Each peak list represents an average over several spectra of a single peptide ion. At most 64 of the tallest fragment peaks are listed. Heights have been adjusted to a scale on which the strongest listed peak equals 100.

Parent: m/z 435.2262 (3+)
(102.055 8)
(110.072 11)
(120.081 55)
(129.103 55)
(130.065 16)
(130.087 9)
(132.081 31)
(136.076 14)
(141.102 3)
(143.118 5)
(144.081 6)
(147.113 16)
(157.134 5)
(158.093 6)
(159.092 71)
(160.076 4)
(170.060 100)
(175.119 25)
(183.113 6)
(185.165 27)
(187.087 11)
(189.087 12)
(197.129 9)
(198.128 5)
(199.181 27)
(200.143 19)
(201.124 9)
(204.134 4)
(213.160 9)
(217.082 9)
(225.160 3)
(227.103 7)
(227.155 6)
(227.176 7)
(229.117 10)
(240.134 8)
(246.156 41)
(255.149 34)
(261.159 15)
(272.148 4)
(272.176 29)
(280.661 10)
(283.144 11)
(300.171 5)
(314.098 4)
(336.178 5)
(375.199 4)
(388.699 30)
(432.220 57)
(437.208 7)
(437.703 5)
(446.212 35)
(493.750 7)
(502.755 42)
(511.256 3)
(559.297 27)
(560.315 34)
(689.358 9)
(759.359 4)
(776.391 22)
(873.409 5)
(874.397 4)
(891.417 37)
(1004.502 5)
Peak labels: 175.119 (y1), 246.156 (y2), 375.199 (y3), 432.220 (y4), 560.315 (y5), 280.661 (y5²⁺), 689.358 (y6), 776.391 (y7), 388.699 (y7²⁺), 891.417 (y8), 446.212 (y8²⁺), 1004.502 (y9), 502.755 (y9²⁺), 559.297 (y10²⁺), 300.171 (b2), 158.093 (y1-NH3), 272.148 (y5-NH3²⁺), 336.178 (y6-H2O²⁺), 759.359 (y7-NH3), 873.409 (y8-H2O), 874.397 (y8-NH3), 437.208 (y8-H2O²⁺), 437.703 (y8-NH3²⁺), 493.750 (y9-H2O²⁺), 272.176 (a2), 189.087 (int SE-CO), 199.181 (int LL-CO), 201.124 (int LD-CO), 217.082 (int SE), 227.176 (int LL), 229.117 (int LD), 102.055 (immonium E), 159.092 (immonium W)
Rank 1: WLLDSEKGEAR
Conf.: 99%
Modifications: none
Chemical formula: C57H90N16O19
Calculated monoisotopic mass: 1302.6568 Da
Intensity explained: 55%
Backbone bonds with an ion: 10 of 10

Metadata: Species: Escherichia coli. Precursor fragmentation: HCD.